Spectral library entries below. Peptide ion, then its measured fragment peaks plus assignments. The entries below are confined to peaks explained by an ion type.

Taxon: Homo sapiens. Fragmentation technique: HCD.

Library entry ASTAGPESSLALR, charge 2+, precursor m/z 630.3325
	127.087,6 "internal GP-CO"
	131.082,5 "a2"
	145.097,7 "internal TA-CO"
	155.082,10 "internal GP"
	158.093,5 "y1-NH3"
	159.077,13 "b2"
	173.092,10 "internal TA"
	173.128,5 "internal SL-CO"
	175.119,43 "y1"
	201.124,5 "internal SL"
	212.103,6 "internal TAG-H2O"
	217.082,7 "internal ES"
	227.103,9 "internal PE"
	230.114,5 "internal TAG"
	242.114,41 "b3-H2O"
	260.124,9 "b3"
	271.176,15 "y2-NH3"
	284.124,4 "internal GPE"
	288.203,7 "y2"
	313.150,16 "b4-H2O"
	359.240,7 "y3"
	370.172,5 "b5-H2O"
	427.740,5 "y8-H2O^2+"
	436.746,34 "y8^2+"
	465.256,12 "y9^2+"
	542.293,15 "y11-H2O^2+"
	559.357,11 "y5"
	646.389,25 "y6"
	775.432,10 "y7"
	872.484,75 "y8"
	929.505,100 "y9"
	1000.544,28 "y10"
	1101.592,6 "y11"
Reliability: 99%